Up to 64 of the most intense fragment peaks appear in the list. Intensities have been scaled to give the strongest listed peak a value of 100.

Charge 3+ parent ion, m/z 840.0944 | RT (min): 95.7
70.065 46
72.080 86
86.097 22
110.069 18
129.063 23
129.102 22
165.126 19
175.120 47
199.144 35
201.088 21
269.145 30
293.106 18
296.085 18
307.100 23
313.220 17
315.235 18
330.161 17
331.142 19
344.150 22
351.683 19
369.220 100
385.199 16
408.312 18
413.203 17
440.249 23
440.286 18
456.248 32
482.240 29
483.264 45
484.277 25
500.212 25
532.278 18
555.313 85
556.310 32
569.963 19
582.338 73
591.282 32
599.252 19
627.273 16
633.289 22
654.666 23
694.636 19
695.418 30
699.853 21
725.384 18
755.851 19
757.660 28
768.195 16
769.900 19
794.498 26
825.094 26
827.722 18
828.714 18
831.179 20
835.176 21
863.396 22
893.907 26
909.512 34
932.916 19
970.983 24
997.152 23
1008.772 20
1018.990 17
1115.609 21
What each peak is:
y1 +R 175.120
y3 +PP 369.220
y4 +N 483.264
y5 +V 582.338
y6 +L 695.418
y7 +V 794.498
y8 +D 909.512
b2 +VV 199.144
b5 +VDA 484.277
b6 +A 555.313
imm(P) 70.065
imm(V) 72.080
imm(L/I) 86.097
Candidate sequences:
1. VVVDAAPADDEVAEEVDVLVNPPR - 90%
Mods: none
Mass error: +0.6 ppm
Share of listed intensity explained: 38%
Bonds covered: 10 of 23
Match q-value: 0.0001
From protein: DNA-binding protein (HFX_2883, I3R8J3)
Location: 471-494
Measured neutral mass: 2517.261 Da
Order not fixed by the main ion series: V3-A5, P7-V16

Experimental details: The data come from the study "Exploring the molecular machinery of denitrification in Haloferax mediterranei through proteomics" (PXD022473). Biological source: Haloferax mediterranei ATCC 33500. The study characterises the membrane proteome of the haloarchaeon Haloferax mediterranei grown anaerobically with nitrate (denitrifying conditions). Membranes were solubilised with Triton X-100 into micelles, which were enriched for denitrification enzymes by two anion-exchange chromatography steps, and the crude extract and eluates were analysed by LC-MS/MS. Sample conditions: strain: R-4 (ATCC 33500); material: membrane fraction (detergent micelles); genotype: wild type; treatment: anaerobic with 50 mM nitrate (denitrifying); time: 6 days anaerobic incubation; medium: 20% salt water with 0.5% yeast extract; extract: Triton X-100 solubilised membrane proteins; method: reversed-phase peptide LC, positive ESI QTOF, Auto MS/MS. The digesting enzyme was trypsin. Note that fragmentation was by CID.